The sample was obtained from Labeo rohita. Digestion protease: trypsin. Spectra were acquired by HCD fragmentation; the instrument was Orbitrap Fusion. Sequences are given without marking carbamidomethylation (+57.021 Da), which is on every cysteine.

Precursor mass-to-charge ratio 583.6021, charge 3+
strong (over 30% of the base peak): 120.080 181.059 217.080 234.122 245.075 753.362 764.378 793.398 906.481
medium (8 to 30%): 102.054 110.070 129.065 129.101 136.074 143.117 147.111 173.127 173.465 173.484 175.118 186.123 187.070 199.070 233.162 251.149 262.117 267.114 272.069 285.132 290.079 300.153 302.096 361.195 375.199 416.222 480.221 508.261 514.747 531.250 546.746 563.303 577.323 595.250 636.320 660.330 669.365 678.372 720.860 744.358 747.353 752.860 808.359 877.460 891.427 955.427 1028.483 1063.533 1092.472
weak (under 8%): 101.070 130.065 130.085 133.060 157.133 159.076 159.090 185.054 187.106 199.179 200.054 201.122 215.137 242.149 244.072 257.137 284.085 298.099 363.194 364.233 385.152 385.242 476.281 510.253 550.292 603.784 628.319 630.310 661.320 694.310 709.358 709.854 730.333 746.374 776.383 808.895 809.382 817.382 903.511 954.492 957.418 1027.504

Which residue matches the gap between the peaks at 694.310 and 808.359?
Gap 114.049: asparagine (N), residue mass 114.043.

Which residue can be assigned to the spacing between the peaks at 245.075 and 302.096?
It works out to 57.021, which fits glycine (G) (residue mass 57.021).

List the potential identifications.
DEGELIHFNVDSAM[Oxidation]R, almost certain

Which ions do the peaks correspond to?
y(1) at 175.118; y(4) at 480.221; y(5) at 595.250; y(6) at 694.310; y(7) at 808.359; y(8) at 955.427; y(9) at 1092.472; y(9)^2 at 546.746; y(13)^2 at 752.860; y(14)^2 at 817.382; b(2) at 245.075; b(3) at 302.096; y(4)-64 at 416.222; y(5)-64 at 531.250; y(7)-64 at 744.358; y(8)-64 at 891.427; y(9)-64 at 1028.483; y(9)-64^2 at 514.747; y(13)-64^2 at 720.860; b(3)-18 at 284.085; a(2) at 217.080; internal GEL at 300.153; internal LIH at 364.233; imm E at 102.054; imm H at 110.070; imm F at 120.080; y(13)^2 isotope at 753.362

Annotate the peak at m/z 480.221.
Peak at m/z 480.221, assigned y(4): the last 4 residues (SAMR), charge 1+.